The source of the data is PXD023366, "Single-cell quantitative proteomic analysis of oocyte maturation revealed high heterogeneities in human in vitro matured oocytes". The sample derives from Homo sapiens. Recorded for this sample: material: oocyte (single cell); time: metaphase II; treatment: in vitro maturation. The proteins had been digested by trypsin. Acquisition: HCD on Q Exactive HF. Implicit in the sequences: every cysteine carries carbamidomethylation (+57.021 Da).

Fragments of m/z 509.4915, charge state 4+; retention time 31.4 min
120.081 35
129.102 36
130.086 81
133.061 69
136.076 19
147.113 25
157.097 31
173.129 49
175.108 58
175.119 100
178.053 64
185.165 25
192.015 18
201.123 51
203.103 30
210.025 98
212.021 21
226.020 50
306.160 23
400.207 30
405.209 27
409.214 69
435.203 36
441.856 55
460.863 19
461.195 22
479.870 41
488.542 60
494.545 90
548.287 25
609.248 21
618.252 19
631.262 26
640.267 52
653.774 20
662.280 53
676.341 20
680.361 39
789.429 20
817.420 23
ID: DKTEDDADREAQLLEMR
Certainty: probable, 90%
Calculated monoisotopic mass: 2033.9324 Da
Precursor error: +2.2 ppm
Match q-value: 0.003
Protein match: Kinesin-like protein KIF13B (KIF13B, Q9NQT8)
Neutral mass: 2033.937 Da
Order taken from the database: D1-A11, Q12-L13
Identified fragments: 175.119 y_1 | 306.160 y_2 | 435.203 y_3 | 548.287 y_4 | 789.429 y_6